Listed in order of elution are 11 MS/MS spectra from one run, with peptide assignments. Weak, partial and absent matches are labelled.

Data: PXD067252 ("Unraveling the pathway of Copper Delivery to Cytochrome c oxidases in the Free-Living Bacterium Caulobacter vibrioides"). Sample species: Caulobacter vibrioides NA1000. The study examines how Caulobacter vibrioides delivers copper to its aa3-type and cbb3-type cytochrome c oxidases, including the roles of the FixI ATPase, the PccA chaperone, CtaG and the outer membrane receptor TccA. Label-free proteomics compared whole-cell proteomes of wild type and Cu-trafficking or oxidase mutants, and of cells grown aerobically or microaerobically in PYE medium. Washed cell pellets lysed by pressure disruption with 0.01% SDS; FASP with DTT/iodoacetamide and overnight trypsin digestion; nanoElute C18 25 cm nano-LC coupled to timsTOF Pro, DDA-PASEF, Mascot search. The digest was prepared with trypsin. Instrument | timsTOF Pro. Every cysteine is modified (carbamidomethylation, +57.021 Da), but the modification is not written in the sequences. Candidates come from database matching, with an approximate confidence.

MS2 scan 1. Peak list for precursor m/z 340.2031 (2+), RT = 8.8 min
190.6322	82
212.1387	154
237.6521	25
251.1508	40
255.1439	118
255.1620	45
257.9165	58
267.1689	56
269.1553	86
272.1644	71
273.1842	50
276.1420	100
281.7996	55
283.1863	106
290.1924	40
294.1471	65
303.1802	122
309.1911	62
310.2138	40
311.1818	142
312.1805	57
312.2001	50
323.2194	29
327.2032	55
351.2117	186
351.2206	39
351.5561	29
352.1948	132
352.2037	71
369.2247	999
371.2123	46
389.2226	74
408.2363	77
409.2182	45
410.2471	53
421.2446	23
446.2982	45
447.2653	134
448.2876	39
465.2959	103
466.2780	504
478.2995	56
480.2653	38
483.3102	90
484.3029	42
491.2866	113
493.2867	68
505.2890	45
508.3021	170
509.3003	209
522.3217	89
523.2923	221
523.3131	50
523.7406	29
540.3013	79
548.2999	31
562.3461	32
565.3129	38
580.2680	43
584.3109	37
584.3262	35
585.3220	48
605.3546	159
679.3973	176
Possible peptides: none found

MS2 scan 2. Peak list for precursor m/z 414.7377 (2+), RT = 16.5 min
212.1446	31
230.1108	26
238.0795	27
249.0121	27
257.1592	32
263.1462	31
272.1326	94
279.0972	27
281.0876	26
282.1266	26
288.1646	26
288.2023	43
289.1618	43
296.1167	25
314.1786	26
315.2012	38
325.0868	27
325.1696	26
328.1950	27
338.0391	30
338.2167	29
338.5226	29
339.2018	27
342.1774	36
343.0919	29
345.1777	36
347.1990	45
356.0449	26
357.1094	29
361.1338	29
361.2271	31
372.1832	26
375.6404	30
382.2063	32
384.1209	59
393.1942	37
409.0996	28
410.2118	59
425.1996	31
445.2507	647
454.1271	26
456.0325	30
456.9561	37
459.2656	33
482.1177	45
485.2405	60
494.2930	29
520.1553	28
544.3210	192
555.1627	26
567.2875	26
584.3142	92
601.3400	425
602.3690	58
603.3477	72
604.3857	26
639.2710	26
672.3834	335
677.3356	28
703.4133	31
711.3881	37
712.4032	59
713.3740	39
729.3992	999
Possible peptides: {"GVQGAGALR": "35%", "VGQGAGALR": "10%"}
Labelled peaks for the first candidate:
672.38 → y7
544.32 → y6
288.20 → y2
342.18 → b4
257.16 → a3

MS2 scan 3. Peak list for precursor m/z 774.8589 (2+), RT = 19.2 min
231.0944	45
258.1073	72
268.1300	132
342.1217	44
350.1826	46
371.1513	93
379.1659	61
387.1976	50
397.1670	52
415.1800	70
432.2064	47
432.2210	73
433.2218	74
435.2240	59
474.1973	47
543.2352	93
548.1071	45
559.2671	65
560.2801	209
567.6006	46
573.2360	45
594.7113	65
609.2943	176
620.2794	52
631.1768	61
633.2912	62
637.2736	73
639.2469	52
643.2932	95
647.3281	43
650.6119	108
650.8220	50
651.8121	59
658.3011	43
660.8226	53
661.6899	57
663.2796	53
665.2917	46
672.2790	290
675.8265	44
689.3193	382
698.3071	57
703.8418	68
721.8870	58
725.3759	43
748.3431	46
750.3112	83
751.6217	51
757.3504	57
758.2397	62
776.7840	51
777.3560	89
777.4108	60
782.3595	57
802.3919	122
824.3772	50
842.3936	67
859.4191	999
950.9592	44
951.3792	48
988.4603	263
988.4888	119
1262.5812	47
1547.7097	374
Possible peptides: not identified

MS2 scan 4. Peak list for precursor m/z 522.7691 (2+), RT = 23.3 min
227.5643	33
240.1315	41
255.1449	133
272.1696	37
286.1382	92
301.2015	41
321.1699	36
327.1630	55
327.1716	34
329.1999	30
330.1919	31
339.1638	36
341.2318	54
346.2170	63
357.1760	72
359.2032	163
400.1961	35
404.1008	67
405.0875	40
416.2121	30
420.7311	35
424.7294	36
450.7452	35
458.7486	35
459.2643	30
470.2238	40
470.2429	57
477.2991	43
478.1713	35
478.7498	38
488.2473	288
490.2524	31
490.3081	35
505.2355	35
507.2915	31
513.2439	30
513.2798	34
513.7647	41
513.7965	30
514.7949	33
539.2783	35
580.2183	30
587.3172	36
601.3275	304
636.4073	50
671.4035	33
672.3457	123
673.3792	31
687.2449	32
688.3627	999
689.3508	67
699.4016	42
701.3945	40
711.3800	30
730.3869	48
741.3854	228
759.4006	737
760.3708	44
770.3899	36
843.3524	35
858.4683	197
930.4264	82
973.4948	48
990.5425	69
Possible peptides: unknown

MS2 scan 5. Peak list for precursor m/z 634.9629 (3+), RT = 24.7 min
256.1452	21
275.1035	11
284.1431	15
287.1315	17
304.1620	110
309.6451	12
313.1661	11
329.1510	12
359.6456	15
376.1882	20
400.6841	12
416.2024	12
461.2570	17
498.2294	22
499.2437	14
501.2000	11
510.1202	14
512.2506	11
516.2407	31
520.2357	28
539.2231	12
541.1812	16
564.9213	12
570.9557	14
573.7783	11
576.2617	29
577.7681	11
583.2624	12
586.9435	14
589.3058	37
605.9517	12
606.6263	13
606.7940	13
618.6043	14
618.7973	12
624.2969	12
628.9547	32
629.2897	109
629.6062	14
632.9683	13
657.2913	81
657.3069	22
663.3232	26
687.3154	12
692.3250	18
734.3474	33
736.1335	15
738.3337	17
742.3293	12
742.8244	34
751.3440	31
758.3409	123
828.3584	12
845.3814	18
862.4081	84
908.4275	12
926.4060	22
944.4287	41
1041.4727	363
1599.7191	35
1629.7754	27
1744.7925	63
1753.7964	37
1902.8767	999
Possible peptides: no peptide assigned

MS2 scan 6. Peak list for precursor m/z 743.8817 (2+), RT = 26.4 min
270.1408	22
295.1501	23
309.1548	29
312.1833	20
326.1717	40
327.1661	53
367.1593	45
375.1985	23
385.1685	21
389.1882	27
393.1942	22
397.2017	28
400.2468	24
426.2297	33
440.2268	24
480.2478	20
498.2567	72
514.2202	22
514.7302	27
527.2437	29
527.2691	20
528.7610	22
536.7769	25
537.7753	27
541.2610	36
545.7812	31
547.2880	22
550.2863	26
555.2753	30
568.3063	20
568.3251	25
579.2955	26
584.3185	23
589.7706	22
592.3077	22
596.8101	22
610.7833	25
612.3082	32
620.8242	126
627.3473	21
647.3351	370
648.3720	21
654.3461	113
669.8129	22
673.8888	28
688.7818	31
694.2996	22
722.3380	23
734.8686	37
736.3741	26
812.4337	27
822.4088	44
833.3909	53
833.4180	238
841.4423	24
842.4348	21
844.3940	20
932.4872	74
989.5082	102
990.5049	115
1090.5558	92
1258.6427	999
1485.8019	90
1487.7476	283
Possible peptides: unknown

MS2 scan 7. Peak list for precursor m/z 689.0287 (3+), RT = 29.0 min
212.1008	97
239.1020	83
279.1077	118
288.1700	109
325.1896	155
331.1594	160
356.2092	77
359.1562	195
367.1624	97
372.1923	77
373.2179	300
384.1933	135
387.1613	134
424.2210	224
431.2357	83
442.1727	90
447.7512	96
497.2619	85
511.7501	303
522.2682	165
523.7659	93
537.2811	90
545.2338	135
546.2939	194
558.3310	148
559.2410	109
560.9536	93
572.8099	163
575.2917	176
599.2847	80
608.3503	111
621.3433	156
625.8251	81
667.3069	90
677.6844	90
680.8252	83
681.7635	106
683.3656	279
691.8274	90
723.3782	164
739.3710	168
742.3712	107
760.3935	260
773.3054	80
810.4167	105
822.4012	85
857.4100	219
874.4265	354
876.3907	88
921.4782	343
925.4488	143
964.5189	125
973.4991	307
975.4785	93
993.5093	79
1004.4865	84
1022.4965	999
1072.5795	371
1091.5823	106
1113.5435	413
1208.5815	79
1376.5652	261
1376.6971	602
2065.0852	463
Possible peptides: unassigned
Several fragments fit a peptide of similar m/z: EAALHVSNVAVVDSNGKPTR [z=3] - y3 373.22, b5 522.27, b9 921.48, y10 1072.58, b11 1091.58

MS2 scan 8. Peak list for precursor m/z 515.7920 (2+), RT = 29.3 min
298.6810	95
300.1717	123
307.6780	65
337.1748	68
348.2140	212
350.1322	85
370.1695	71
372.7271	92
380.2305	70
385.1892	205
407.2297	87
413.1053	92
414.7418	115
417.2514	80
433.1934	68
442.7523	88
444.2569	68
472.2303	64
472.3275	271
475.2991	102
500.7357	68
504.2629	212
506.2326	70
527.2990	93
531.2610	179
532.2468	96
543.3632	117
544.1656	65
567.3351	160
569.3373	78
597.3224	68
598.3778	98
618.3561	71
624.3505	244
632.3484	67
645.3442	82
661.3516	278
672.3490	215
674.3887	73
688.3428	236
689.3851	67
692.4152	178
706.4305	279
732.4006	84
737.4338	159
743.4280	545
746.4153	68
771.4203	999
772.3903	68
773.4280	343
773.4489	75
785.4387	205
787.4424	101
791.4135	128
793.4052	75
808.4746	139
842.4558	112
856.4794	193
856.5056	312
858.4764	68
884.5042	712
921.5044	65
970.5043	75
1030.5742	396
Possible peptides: no confident match

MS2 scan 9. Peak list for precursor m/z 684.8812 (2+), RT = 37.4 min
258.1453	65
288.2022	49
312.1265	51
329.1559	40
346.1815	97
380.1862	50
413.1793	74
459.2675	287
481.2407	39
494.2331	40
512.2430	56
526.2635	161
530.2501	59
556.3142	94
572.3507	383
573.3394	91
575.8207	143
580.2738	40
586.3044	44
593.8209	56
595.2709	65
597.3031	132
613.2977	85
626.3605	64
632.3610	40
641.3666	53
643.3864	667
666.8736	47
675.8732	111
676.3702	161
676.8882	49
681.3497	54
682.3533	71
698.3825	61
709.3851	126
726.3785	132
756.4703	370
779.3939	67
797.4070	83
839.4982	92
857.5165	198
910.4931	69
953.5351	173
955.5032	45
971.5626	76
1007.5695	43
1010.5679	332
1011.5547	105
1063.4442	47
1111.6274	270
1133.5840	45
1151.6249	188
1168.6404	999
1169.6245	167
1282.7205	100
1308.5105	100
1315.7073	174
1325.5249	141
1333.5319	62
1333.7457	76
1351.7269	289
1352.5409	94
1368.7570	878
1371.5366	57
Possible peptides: no reliable match

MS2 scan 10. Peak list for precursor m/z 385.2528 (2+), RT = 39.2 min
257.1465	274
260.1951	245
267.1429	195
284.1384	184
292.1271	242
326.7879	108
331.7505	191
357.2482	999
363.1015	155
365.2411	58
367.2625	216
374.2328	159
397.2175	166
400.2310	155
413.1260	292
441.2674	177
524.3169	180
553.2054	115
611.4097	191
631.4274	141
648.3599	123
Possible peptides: unassigned

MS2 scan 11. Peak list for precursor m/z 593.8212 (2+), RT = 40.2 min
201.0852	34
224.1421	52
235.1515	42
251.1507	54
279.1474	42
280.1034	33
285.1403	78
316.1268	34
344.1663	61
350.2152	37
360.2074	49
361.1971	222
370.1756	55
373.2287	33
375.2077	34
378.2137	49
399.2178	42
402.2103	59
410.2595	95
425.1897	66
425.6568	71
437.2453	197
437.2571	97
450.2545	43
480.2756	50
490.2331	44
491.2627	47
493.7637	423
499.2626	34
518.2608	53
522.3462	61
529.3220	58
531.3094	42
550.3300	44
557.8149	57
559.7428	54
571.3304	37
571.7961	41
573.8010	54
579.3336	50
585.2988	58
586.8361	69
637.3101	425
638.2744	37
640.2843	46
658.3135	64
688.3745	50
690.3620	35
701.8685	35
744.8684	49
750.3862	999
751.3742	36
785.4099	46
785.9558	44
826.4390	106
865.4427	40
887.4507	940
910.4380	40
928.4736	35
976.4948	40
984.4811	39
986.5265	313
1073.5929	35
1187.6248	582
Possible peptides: not identified